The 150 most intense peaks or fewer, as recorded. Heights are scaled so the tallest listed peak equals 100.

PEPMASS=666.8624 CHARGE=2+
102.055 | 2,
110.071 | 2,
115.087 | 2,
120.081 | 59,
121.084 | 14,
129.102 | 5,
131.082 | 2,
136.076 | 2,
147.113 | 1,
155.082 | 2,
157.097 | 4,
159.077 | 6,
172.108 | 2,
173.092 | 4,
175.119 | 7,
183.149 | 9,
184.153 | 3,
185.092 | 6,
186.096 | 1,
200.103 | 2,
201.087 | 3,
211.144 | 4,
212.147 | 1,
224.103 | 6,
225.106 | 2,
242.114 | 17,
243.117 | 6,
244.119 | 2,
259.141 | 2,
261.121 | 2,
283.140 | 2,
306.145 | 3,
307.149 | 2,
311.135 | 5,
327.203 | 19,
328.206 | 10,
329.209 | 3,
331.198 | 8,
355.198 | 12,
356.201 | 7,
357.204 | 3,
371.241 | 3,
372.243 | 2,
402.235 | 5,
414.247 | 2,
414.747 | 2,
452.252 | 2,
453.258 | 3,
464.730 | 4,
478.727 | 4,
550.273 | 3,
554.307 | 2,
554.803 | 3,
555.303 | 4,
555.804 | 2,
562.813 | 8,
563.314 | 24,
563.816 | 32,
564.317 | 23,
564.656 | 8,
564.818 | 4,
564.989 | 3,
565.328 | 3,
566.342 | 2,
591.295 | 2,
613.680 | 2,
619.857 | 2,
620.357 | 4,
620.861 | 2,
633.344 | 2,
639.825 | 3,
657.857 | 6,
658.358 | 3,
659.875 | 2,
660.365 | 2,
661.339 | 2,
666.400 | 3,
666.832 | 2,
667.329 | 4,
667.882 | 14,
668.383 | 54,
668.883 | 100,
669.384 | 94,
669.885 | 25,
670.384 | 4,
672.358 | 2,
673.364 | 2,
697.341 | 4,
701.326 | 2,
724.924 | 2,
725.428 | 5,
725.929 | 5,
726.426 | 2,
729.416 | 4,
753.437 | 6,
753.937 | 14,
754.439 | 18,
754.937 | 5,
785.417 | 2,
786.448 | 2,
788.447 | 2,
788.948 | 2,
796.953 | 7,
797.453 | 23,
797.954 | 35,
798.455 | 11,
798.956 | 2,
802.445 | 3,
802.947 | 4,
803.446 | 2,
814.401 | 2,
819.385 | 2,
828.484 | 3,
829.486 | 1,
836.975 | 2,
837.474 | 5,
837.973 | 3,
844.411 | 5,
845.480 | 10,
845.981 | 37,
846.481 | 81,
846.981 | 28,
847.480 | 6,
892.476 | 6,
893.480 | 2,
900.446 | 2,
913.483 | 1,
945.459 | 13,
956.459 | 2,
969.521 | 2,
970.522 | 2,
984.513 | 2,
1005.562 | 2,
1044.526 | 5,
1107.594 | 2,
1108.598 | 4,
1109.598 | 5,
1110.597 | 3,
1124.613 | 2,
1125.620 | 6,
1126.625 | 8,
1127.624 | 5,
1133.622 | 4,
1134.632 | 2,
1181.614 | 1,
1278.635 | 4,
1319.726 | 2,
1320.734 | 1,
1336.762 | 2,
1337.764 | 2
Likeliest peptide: QAGALYDLVAPSK (90%)
Theoretical neutral mass: 1331.7085 Da | Precursor mass error: +1.3 ppm | Intensity explained: 5% | Bonds covered: 7 of 12 | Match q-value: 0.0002 | Order taken from the database: Q1-A2, G3-A4, D7-V9, P11-S12
Peak labels: 129.102 y1-H2O, 136.076 Y immonium, 147.113 y1, 172.108 a2, 200.103 b2, 311.135 b4-NH3, 331.198 y3, 402.235 y4, 657.857 parent-H2O^2, 658.358 parent-H2O^2 isotope, 701.326 b7-H2O, 729.416 y7, 892.476 y8, 893.480 y8 isotope, 913.483 b9-H2O, 984.513 b10-H2O, 1005.562 y9, 1133.622 y11, 1134.632 y11 isotope

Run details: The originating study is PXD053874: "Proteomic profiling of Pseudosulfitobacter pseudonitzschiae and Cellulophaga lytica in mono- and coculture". Species in the dataset: Cellulophaga lytica and Pseudosulfitobacter pseudonitzschiae. Sample details: material: cells from agar colonies; medium: RMAR agar (1.2% agar). Protein cleavage by trypsin. The peptide ions were fragmented by HCD; the mass spectrometer was Orbitrap Exploris 480.